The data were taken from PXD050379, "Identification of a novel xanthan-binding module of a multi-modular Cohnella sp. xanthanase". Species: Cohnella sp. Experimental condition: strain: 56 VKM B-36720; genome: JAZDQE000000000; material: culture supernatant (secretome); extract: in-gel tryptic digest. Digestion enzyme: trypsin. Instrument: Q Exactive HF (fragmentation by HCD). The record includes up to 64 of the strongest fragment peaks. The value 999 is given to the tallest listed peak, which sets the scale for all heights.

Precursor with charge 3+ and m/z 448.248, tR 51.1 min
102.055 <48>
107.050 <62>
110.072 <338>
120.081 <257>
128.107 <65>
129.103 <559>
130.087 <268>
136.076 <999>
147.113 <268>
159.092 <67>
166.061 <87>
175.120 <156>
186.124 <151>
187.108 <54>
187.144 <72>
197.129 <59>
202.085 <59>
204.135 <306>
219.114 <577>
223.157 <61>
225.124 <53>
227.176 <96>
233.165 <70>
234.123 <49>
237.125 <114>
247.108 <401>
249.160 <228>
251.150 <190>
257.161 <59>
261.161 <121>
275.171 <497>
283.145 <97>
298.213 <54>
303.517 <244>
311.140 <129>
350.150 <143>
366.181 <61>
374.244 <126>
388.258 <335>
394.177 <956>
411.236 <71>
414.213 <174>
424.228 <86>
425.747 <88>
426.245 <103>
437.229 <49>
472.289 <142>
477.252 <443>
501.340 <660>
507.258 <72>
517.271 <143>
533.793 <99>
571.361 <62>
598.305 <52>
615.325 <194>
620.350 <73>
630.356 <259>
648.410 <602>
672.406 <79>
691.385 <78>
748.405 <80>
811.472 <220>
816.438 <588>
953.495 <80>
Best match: IYLHWIENVR
ID confidence: very high
Modifications: none
Calculated monoisotopic mass: 1341.7194 Da
Matched intensity: 30%
Bonds covered: 7 of 9
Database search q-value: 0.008
Order not fixed by the main ion series: E7-V9
Ion assignments:
m/z 102.055: immonium E
m/z 110.072: immonium H
m/z 136.076: immonium Y
m/z 159.092: immonium W
m/z 175.120: y1
m/z 249.160: a2
m/z 257.161: y2-NH3
m/z 414.213: int YLH
m/z 437.229: int LHW
m/z 477.252: y7++
m/z 517.271: y4
m/z 533.793: y8++
m/z 615.325: y9++
m/z 630.356: y5
m/z 816.438: y6
m/z 953.495: y7